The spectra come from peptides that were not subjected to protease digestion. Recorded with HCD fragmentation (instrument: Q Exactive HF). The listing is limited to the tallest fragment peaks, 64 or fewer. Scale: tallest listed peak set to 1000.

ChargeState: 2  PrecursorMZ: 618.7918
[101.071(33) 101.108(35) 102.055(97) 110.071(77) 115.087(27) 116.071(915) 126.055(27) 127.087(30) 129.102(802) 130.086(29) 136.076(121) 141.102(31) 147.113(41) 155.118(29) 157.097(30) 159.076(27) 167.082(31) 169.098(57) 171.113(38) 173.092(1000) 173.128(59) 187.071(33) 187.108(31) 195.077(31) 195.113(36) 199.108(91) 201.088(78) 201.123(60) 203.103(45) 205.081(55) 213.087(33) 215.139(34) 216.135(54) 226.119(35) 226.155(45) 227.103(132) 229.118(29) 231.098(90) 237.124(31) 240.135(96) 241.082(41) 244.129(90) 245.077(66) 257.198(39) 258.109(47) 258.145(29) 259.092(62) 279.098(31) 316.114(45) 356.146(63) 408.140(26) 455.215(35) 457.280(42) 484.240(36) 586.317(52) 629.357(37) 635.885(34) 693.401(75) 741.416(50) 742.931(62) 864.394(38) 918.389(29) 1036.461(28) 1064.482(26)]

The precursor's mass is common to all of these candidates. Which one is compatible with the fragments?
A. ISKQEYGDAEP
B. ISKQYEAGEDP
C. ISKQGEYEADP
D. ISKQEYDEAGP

D, peptide ISKQEYDEAGP. Matched b and y ions per candidate: 5 for A, 5 for B, 5 for C and 9 for D.

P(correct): 0.99
Interpreted peaks: 173.092 = y2; 116.071 = y1; 136.076 = immonium Y; 102.055 = immonium E; 244.129 = y3; 201.088 = internal EA; 245.077 = internal DE; 201.123 = b2; 173.128 = a2; 216.135 = internal SK; 586.317 = b5; 258.109 = internal QE; 316.114 = internal DEA; 457.280 = b4; 864.394 = b7; 101.108 = immonium K; 226.119 = y3-H2O; 101.071 = immonium Q; 279.098 = internal YD; 1036.461 = y9; 408.140 = internal EYD; 1064.482 = b9